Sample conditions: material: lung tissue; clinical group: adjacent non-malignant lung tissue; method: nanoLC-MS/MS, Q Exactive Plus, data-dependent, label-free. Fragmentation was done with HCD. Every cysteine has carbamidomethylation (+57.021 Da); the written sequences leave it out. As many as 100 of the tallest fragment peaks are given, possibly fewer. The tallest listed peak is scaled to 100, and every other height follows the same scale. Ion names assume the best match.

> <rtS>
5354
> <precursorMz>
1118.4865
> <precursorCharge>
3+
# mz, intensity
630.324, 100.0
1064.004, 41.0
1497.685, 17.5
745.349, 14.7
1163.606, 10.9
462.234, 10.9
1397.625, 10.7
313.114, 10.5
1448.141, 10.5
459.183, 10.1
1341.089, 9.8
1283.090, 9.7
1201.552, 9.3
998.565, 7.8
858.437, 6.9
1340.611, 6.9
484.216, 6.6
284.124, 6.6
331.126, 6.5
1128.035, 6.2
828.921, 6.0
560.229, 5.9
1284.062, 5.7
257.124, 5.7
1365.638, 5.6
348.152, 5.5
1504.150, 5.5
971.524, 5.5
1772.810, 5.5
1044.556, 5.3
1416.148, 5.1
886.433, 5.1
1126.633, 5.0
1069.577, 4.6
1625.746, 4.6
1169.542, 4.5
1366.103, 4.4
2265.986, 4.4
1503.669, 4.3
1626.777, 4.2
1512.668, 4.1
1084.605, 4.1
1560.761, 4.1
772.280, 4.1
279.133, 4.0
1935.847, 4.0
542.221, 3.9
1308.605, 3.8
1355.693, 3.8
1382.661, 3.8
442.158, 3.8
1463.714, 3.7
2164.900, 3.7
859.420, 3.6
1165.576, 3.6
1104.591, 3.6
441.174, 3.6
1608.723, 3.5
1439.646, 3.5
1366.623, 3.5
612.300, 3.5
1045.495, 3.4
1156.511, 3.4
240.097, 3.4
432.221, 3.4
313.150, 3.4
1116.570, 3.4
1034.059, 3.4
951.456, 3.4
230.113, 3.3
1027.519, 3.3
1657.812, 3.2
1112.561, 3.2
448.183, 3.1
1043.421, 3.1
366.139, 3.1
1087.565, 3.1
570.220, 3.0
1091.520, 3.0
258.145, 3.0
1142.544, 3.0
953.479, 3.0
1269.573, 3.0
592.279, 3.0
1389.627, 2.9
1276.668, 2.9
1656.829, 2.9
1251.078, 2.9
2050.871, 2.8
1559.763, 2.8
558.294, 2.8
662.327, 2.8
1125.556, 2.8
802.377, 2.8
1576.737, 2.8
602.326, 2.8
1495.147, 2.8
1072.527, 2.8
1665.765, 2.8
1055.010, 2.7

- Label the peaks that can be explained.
  462.234 [y3], 630.324 [y5], 745.349 [y6], 858.437 [y7], 971.524 [y8], 1084.605 [y9], 1656.829 [y13], 828.921 [y13²⁺], 886.433 [y14²⁺], 1064.004 [y17²⁺], 1128.035 [y18²⁺], 1201.552 [y19²⁺], 1283.090 [y20²⁺], 1340.611 [y21²⁺], 1397.625 [y22²⁺], 1448.141 [y23²⁺], 331.126 [b3], 459.183 [b4], 560.229 [b5], 258.145 [y2-H2O], 1055.010 [y17-H2O²⁺], 1251.078 [y20-CH4SO²⁺], 1308.605 [y21-CH4SO²⁺], 1416.148 [y23-CH4SO²⁺], 1439.646 [y23-NH3²⁺], 1503.669 [y24-NH3²⁺], 313.114 [b3-H2O], 441.174 [b4-H2O], 442.158 [b4-NH3], 542.221 [b5-H2O], 772.280 [b7-NH3], 230.113 [internal QT], 257.124 [internal QQ], 284.124 [internal DPA], 484.216 [internal PAWE]

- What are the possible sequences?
  - DSQQTNDYM(ox)QPEEDWDRDLLLDPAWEK: 99%